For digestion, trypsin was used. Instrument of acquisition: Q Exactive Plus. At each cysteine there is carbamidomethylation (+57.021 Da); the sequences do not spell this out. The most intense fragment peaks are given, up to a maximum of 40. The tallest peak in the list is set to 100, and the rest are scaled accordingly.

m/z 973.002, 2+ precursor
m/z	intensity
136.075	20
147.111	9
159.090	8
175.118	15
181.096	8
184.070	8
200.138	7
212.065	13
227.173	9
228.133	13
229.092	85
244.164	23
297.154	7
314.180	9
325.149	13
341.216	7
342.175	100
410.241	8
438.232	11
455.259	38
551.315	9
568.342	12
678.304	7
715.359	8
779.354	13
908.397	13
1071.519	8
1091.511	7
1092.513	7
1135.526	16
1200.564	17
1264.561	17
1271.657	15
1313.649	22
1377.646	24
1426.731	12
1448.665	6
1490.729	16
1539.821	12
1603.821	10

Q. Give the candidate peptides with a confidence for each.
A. NNILIIENLETGM[Oxidation]TEPK [confident]

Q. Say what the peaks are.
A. {"y1+": 147.11, "y2+": 244.16, "y6+": 678.30, "y7+": 779.35, "y8+": 908.40, "y10+": 1135.53, "y11+": 1264.56, "y12+": 1377.65, "y13+": 1490.73, "y14+": 1603.82, "b2+": 229.09, "b3+": 342.18, "b4+": 455.26, "b5+": 568.34, "y7-CH4SO+": 715.36, "y10-CH4SO+": 1071.52, "y11-CH4SO+": 1200.56, "y12-CH4SO+": 1313.65, "y13-CH4SO+": 1426.73, "y14-CH4SO+": 1539.82, "b2-NH3+": 212.07, "b3-NH3+": 325.15, "b4-NH3+": 438.23, "b5-NH3+": 551.32, "a3+": 314.18, "int. NI-CO": 200.14, "int. IL": 227.17, "int. NI": 228.13, "int. NIL": 341.22}

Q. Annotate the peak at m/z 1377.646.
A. m/z 1377.646 is identified as y12+, representing the last 12 residues (IENLETGMTEPK), charge 1+.

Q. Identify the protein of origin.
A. Large ribosomal subunit protein uL4c (rpl4, A0T0H9), residues 124 to 140.